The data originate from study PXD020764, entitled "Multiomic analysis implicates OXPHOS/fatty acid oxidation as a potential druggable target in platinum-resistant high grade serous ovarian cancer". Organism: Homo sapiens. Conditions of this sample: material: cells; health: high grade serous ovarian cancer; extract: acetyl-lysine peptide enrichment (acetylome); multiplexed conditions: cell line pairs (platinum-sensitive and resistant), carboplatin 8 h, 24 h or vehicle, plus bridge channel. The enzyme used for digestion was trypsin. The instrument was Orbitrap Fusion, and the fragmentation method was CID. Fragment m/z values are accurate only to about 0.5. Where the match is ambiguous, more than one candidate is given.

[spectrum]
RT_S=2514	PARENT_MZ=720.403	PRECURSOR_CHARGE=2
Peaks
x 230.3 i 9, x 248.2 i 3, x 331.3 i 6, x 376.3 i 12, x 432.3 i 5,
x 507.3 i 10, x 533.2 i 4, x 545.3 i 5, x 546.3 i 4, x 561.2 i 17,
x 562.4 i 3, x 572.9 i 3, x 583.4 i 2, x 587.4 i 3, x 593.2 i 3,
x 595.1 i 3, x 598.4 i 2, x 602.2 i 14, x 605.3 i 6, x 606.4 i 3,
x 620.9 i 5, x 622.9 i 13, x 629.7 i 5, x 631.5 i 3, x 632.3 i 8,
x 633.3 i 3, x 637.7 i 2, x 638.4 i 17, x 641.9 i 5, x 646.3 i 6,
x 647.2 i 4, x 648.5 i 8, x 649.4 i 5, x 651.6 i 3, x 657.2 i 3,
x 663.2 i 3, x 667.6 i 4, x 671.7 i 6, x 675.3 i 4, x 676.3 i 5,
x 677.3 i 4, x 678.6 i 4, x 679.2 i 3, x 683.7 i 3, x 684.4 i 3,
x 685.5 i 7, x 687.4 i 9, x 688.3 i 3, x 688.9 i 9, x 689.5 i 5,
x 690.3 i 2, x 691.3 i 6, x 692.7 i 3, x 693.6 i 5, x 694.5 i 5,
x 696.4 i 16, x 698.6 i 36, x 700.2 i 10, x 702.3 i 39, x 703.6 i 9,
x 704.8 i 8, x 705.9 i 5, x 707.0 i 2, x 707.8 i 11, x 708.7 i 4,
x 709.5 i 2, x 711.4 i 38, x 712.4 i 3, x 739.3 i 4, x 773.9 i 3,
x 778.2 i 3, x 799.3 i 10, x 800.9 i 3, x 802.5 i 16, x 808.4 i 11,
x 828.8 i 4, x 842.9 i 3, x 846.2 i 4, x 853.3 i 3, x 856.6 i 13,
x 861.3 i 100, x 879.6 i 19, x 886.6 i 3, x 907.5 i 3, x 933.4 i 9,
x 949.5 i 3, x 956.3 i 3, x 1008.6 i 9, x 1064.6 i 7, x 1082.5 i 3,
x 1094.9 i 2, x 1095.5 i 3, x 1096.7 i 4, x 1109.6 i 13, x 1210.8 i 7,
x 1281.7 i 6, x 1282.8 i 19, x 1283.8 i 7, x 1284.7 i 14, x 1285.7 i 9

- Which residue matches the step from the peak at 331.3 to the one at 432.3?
  Difference 101.0, in line with threonine (T) (residue mass 101.0).

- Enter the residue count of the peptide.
  8 residues in total.

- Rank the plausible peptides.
  (tmt)-TTEAK(ac)MMK(tmt)
Reliability: 0.99

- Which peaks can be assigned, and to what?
  b1 = 331.3; y1 = 376.3; b2 = 432.3; y2 = 507.3; b3 = 561.2; b3 isotope = 562.4; b4 = 632.3; b4 isotope = 633.3; y3 = 638.4; precursor-H2O++ = 711.4; b5 = 802.5; y4 = 808.4; y5 = 879.6; b6 = 933.4; y6 = 1008.6; b7 = 1064.6; y7 = 1109.6

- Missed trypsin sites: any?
  Missed cleavages: none.

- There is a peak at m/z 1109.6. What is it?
  The annotation at m/z 1109.6 is y7, which stands for the last 7 residues (TEAKMMK), charge 1+.